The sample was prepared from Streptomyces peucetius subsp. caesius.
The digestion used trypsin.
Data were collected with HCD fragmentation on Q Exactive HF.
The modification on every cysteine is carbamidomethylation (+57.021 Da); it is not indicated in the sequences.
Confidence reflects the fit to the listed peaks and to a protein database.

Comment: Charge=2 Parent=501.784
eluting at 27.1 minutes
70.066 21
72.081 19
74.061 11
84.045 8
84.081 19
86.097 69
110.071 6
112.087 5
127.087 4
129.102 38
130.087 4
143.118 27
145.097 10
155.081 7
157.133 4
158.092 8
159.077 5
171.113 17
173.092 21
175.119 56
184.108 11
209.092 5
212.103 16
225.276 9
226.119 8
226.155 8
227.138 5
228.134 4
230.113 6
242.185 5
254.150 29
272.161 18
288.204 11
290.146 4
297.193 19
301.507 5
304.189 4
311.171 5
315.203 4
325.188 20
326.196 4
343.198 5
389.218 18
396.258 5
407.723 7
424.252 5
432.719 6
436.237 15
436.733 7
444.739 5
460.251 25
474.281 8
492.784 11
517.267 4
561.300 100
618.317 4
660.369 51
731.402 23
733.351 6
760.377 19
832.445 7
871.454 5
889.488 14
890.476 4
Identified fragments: y1 = 175.119, y2 = 290.146, y3 = 389.218, y4 = 460.251, y5 = 561.300, y6 = 660.369, y7 = 731.402, y8 = 832.445, b2 = 171.113, b3 = 272.161, b4 = 343.198, y1-NH3 = 158.092, y8-H2O 2+ = 407.723, y9-H2O 2+ = 436.237, b3-H2O = 254.150, b4-H2O = 325.188, b5-H2O = 424.252, a2 = 143.118, a4 = 315.203, int. TA-CO = 145.097, int. TA-H2O = 155.081, int. GT = 159.077, int. TA = 173.092, int. GTA-H2O = 212.103, int. GTA = 230.113, Imm-V = 72.081, Imm-T = 74.061, Imm-L/I = 86.097, Imm-R-NH3 = 112.087
Peptide matches:
  LGTAVTAVDR (confidence 99%)
Calculated monoisotopic mass: 1001.5506 Da | Bond coverage: 8 of 9 | Residues whose order the peaks leave open: L1-G2